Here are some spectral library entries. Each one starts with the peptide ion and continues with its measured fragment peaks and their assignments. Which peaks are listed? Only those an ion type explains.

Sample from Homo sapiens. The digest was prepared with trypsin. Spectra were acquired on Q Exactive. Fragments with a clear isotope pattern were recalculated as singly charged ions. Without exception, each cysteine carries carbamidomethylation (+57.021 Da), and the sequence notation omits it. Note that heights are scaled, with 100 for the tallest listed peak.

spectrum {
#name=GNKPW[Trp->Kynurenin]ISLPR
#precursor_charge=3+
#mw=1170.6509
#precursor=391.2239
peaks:
mz=183.113 int=1 <int. IS-H2O>
mz=201.123 int=2 <int. IS>
mz=226.154 int=1 <int. KP>
mz=243.145 int=2 <int. NK>
mz=255.145 int=49 <y2-NH3+>
mz=272.172 int=51 <y2+>
mz=282.156 int=5 <b3-H2O+>
mz=283.140 int=15 <b3-NH3+>
mz=285.637 int=2 <b5-NH3++>
mz=288.135 int=16 <int. PW[Trp->Kynurenin]>
mz=300.166 int=3 <b3+>
mz=368.231 int=2 <y3-NH3+>
mz=379.209 int=5 <b4-H2O+>
mz=380.194 int=2 <b4-NH3+>
mz=385.257 int=12 <y3+>
mz=397.219 int=14 <b4+>
mz=416.227 int=5 <int. KPW[Trp->Kynurenin]>
mz=472.288 int=100 <y4+>
mz=567.362 int=2 <y5-H2O+>
mz=585.372 int=42 <y5+>
mz=587.296 int=5 <b5+>
mz=872.497 int=2 <y7+>
}
Conf.: 0.90